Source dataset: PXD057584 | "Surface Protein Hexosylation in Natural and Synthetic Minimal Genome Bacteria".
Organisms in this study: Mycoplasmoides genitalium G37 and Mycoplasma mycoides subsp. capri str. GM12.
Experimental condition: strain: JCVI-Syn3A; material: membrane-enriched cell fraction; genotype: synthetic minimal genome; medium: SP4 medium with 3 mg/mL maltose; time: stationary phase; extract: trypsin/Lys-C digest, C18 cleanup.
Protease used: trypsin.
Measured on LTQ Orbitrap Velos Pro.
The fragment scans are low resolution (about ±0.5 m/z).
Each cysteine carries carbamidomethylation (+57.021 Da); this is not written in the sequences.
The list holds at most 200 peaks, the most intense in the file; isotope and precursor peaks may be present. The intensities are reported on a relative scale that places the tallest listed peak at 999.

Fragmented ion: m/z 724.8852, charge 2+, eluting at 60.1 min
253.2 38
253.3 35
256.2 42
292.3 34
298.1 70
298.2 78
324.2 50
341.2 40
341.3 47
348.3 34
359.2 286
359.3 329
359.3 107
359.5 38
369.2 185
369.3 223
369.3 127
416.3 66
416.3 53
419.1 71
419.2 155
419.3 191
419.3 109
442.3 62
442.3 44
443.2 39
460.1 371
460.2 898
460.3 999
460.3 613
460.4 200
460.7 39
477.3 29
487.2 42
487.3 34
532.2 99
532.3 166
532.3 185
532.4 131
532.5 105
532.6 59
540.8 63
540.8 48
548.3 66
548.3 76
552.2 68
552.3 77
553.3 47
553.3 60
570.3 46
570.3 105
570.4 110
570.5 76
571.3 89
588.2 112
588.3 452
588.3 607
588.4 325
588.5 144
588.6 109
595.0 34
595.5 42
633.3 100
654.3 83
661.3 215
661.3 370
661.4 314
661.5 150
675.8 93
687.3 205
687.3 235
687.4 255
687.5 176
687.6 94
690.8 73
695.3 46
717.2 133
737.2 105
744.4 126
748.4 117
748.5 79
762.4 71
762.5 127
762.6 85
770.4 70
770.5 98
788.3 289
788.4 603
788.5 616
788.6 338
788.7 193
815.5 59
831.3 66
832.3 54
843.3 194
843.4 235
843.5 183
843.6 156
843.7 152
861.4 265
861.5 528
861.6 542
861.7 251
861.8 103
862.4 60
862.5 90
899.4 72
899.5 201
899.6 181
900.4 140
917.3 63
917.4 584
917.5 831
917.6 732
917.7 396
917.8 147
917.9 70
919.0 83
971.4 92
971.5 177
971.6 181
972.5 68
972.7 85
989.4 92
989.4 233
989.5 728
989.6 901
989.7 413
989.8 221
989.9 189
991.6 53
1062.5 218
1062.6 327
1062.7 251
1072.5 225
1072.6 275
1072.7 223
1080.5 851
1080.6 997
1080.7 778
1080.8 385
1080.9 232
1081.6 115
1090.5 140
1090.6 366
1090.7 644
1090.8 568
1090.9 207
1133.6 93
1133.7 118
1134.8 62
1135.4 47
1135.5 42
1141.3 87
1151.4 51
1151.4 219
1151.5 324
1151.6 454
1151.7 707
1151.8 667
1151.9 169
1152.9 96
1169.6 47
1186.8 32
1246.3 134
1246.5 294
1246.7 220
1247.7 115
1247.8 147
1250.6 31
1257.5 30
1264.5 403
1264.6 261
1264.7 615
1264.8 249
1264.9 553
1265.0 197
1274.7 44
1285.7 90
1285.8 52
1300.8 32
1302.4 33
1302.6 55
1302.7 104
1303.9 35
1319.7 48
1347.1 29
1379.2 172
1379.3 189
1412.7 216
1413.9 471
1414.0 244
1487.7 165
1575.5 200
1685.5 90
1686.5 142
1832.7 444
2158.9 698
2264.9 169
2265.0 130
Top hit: IAIAYETVQTPDK
Confidence in the match: 0.99
Modifications: none; Chemical formula: C65H105N15O22; Share of listed intensity explained: 27%; Protein match: Alanine dehydrogenase (ald, A0AAE2JTL9); Position in protein: 110-122; Neutral mass: 1447.756 Da; Termini: one end was not made by the enzyme
Explained peaks:
m/z 298.2: b3
m/z 359.3: y3
m/z 369.3: b4
m/z 442.3: y4-18
m/z 460.3: y4
m/z 532.3: b5
m/z 540.8: y9^2
m/z 570.4: y5-18
m/z 588.3: y5
m/z 661.3: b6
m/z 687.4: y6
m/z 744.4: b7-18
m/z 762.5: b7
m/z 770.5: y7-18
m/z 788.5: y7
m/z 843.4: b8-18
m/z 861.6: b8
m/z 899.5: y8-18
m/z 917.5: y8
m/z 971.6: b9-18
m/z 989.6: b9
m/z 1072.6: b10-18
m/z 1080.6: y9
m/z 1090.7: b10
m/z 1133.7: y10-18
m/z 1134.8: y10-18 M+1
m/z 1151.7: y10
m/z 1169.6: b11-18
m/z 1246.7: y11-18
m/z 1247.7: y11-18 M+1
m/z 1264.7: y11
m/z 1274.7: a12
m/z 1285.7: b12-17
m/z 1302.7: b12
m/z 1303.9: b12 M+1